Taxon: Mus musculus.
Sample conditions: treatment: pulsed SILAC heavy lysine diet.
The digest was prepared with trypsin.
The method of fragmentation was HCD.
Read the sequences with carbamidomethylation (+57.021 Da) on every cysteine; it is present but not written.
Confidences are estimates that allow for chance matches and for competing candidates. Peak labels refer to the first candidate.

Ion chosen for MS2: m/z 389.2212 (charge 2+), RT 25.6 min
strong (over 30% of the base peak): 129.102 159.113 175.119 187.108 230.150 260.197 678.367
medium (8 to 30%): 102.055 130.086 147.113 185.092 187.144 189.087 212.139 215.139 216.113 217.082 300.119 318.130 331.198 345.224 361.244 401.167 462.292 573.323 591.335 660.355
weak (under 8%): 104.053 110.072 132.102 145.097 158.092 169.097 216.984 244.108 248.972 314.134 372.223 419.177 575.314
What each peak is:
y1: 132.102
y2: 260.197
y3: 361.244
y4: 462.292
y5: 591.335
y6: 678.367
b2: 187.108
y5-H2O: 573.323
y6-H2O: 660.355
b2-H2O: 169.097
a2: 159.113
internal SE-CO: 189.087
internal TK-H2O: 212.139
internal SE: 217.082
internal TK: 230.150
internal SET-H2O: 300.119
internal SET: 318.130
internal TTK: 331.198
internal SETT: 419.177
immonium E: 102.055
Potential peptides:
1. VSETTKL - 99%
Elemental formula: C33H60N8O13
Calculated mass: 776.4280 Da
Precursor error: -0.2 ppm
Explained intensity: 56%
Backbone bonds with an ion: 6 of 6
Protein match: Chondroadherin (Chad, O55226)
Protein positions: 48-54
Residues the ladder does not order: none